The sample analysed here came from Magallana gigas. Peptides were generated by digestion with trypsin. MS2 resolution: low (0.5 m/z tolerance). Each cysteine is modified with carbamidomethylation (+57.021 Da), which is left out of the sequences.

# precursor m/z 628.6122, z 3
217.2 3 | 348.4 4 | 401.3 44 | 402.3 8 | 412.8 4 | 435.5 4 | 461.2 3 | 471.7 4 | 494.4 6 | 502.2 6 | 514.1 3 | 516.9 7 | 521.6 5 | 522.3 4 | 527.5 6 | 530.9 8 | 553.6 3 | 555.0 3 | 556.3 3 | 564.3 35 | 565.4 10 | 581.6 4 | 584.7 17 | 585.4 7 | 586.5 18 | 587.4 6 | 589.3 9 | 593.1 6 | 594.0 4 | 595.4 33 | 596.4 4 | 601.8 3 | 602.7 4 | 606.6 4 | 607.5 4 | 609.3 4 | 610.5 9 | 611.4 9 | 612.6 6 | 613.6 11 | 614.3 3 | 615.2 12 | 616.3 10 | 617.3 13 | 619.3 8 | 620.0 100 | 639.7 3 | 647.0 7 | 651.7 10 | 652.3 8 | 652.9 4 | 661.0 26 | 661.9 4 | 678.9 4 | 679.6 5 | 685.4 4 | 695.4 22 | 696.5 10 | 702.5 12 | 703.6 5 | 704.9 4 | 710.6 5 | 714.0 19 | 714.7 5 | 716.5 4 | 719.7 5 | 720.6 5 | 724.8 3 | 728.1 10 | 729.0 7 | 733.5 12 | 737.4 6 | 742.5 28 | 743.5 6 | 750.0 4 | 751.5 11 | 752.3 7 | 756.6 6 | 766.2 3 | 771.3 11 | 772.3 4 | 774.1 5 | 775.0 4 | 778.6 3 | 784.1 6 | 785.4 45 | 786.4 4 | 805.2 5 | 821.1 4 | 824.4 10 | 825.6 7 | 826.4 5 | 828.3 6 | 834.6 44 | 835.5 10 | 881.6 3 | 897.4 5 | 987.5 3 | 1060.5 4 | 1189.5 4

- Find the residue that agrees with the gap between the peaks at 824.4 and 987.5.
  Observed 163.1, residue mass 163.1, matched to tyrosine (Y).

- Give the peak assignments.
  401.3 -> y3 +PER, 564.3 -> y4 +Y, 695.4 -> y5 +M, 824.4 -> y6 +E, 987.5 -> y7 +Y, 494.4 -> y7(2+), 710.6 -> y10(2+) +REF, 784.1 -> y11(2+) +F, 834.6 -> y12(2+) +T, 217.2 -> b2 +SE, 897.4 -> b7, 1060.5 -> b8 +Y, 1189.5 -> b9 +E, 595.4 -> b9(2+), 661.0 -> b10(2+) +M, 742.5 -> b11(2+) +Y, 586.5 -> b9-H2O(2+), 733.5 -> b11-H2O(2+) or b6-NH3, 402.3 -> y3+i, 565.4 -> y4+i, 696.5 -> y5+i, 825.6 -> y6+i

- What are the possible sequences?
  SETFREFYEMYPER 99%

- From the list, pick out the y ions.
  y3, y4, y5, y6, y7, y10, y11 and y12.

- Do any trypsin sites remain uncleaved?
  1 in total, after R5.

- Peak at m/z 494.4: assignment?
  m/z 494.4 is y7(2+): the last 7 residues (YEMYPER), charge 2+.

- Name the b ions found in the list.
  b2, b7, b8, b9, b10 and b11.